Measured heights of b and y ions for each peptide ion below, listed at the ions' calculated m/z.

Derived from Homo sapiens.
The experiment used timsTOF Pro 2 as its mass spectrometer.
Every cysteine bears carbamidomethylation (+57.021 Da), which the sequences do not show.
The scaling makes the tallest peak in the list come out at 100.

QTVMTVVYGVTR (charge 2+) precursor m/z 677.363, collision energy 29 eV
432.26	97	y4
595.32	81	y5
660.34	50	b6
694.39	51	y6
793.46	85	y7
894.50	100	y8
1025.54	98	y9
1124.61	83	y10
1179.61	45	b11

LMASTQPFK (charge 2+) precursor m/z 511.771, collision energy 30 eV
294.18	33	y2
391.23	49	y3
620.34	30	y5
707.37	28	y6
729.36	23	b7
778.41	100	y7
876.43	43	b8
909.45	80	y8

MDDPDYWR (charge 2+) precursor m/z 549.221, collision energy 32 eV
247.07	32	b2
361.20	18	y2
362.10	30	b3
524.26	64	y3
639.29	26	y4
736.34	100	y5
851.37	51	y6
966.40	15	y7

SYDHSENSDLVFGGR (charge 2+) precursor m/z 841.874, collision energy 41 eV
503.19	100	b4
590.22	75	b5
648.38	97	y6
763.41	69	y7
1093.53	66	y10
1148.45	51	b10
1180.56	67	y11
1247.52	51	b11
1317.62	86	y12
1394.59	37	b12

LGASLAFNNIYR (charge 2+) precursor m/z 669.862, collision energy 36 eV
242.15	16	b3
329.18	13	b4
338.18	9	y2
442.27	16	b5
451.27	20	y3
513.30	12	b6
565.31	12	y4
679.35	35	y5
826.42	42	y6
888.46	13	b9
897.46	100	y7
1010.54	7	y8
1097.57	37	y9
1168.61	8	y10
1225.63	8	y11